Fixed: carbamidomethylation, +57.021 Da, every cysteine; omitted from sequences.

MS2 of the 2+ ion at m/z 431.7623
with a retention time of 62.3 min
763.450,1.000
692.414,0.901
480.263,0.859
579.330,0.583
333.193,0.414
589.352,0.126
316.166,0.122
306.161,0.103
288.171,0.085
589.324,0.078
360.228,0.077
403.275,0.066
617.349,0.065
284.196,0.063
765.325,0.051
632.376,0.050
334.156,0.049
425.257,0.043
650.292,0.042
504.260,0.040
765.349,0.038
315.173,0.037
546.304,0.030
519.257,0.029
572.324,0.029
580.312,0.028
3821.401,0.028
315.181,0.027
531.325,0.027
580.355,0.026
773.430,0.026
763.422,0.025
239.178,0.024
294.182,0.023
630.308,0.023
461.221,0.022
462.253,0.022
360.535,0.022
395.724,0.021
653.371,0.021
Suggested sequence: VALVFWK, probability 0.99
Modifications: none | Molecular formula: C45H67N9O8 | Matched intensity: 80% | Order not fixed by the main ion series: W6-K7
Peak labels:
| m/z | ion |
|---|---|
| 284.196 | b(3) |
| 306.161 | int. FW-CO |
| 315.181 | y(2)-H2O |
| 316.166 | y(2)-NH3 |
| 333.193 | y(2) |
| 334.156 | int. FW |
| 360.228 | int. LVF |
| 462.253 | y(3)-H2O |
| 480.263 | y(3) |
| 546.304 | int. LVFW |
| 579.330 | y(4) |
| 692.414 | y(5) |
| 763.450 | y(6) |

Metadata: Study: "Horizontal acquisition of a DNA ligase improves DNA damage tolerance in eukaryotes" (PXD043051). Organism: Adineta vaga. Sample conditions: material: whole animal soluble protein extract. For digestion, trypsin was used. The peptides were measured on timsTOF Pro.